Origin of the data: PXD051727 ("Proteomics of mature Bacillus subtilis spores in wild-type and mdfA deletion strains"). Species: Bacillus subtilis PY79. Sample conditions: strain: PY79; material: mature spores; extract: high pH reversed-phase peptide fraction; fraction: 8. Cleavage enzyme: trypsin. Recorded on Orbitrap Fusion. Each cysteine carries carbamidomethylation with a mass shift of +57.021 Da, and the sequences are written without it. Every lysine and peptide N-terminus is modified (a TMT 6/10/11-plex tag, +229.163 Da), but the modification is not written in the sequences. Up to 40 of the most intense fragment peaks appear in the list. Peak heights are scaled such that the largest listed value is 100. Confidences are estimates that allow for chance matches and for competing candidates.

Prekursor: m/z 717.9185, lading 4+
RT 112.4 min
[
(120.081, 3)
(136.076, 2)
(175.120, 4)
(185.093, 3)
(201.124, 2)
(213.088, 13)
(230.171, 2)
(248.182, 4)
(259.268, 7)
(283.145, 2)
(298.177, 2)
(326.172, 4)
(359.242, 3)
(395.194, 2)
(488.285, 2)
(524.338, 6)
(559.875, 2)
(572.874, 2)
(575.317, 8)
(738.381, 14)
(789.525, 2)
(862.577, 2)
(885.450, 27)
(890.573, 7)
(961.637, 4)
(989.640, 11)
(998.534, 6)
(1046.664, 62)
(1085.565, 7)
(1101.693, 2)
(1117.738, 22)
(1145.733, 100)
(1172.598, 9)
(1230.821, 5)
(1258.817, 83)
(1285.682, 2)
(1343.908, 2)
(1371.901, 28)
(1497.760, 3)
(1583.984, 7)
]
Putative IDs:
* KTTTVGVIIPDISSIFYSELAR | 0.99
Chemical formula: C126[13C]8H220N28[15N]2O38; Calculated monoisotopic mass: 2867.6414 Da; Precursor mass error: +1.2 ppm; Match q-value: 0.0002; Source protein: Catabolite control protein A (ccpA, P25144); Location: 60-81; Species: Bacillus subtilis; Neutral mass: 2867.645 Da
Explained peaks:
[
(120.081, 3) <immonium F>
(136.076, 2) <immonium Y>
(175.120, 4) <y1>
(185.093, 3) <int(PD-CO)>
(201.124, 2) <int(TV)>
(213.088, 13) <int(PD)>
(230.171, 2) <cleaved tag>
(248.182, 4) <none>
(259.268, 7) <none>
(283.145, 2) <none>
(298.177, 2) <none>
(326.172, 4) <int(IPD)>
(359.242, 3) <y3>
(395.194, 2) <none>
(488.285, 2) <y4>
(524.338, 6) <none>
(559.875, 2) <none>
(572.874, 2) <none>
(575.317, 8) <y5>
(738.381, 14) <y6>
(789.525, 2) <b3>
(862.577, 2) <a4>
(885.450, 27) <y7>
(890.573, 7) <b4>
(961.637, 4) <none>
(989.640, 11) <b5>
(998.534, 6) <y8>
(1046.664, 62) <b6>
(1085.565, 7) <y9>
(1101.693, 2) <none>
(1117.738, 22) <a7>
(1145.733, 100) <b7>
(1172.598, 9) <y10>
(1230.821, 5) <a8>
(1258.817, 83) <b8>
(1285.682, 2) <y11>
(1343.908, 2) <a9>
(1371.901, 28) <b9>
(1497.760, 3) <y13>
(1583.984, 7) <b11>
]